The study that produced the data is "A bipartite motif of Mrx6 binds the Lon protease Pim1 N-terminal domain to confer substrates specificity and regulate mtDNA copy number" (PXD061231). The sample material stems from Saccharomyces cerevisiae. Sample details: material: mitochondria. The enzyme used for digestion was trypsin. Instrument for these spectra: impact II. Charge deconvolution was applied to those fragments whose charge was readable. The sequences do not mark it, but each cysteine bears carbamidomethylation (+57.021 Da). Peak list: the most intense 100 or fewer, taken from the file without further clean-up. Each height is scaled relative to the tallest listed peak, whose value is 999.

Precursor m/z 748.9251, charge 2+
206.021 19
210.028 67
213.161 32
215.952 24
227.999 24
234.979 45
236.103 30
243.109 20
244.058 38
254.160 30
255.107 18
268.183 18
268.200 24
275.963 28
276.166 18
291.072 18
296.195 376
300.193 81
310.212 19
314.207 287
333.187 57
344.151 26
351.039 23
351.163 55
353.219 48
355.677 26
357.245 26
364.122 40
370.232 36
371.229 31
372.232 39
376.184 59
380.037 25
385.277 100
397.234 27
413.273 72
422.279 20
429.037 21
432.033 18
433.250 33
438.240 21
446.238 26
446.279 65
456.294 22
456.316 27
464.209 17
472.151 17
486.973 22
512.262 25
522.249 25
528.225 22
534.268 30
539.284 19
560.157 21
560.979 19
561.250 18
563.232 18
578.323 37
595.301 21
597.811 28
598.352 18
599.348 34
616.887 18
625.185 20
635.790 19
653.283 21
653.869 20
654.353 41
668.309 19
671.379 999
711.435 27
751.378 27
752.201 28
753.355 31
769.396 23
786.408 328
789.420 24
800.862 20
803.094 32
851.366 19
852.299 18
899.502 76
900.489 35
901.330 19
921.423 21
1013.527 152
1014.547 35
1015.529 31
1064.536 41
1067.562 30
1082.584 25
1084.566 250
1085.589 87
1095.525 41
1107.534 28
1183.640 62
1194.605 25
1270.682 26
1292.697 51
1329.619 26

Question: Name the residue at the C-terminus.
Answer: The residue is arginine (R).

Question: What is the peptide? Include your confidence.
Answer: LSLVANIDPQLGTR (99%)

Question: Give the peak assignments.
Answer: [(276.17, "y(2)"), (296.20, "b(3)-H2O"), (300.19, "int. SLV"), (314.21, "b(3)"), (333.19, "y(3)"), (371.23, "int. SLVA"), (385.28, "a(4)"), (413.27, "b(4)"), (534.27, "y(10)-NH3^2"), (598.35, "b(6)"), (654.35, "y(6)-NH3"), (671.38, "y(6)"), (711.44, "b(7)"), (786.41, "y(7)"), (899.50, "y(8)"), (1013.53, "y(9)"), (1084.57, "y(10)"), (1183.64, "y(11)")]

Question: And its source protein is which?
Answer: Acyl-coenzyme A oxidase (POX1, P13711), residues 133 to 146.

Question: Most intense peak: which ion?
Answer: At m/z 671.379 the ion is y(6), which denotes the last 6 residues (PQLGTR), charge 1+.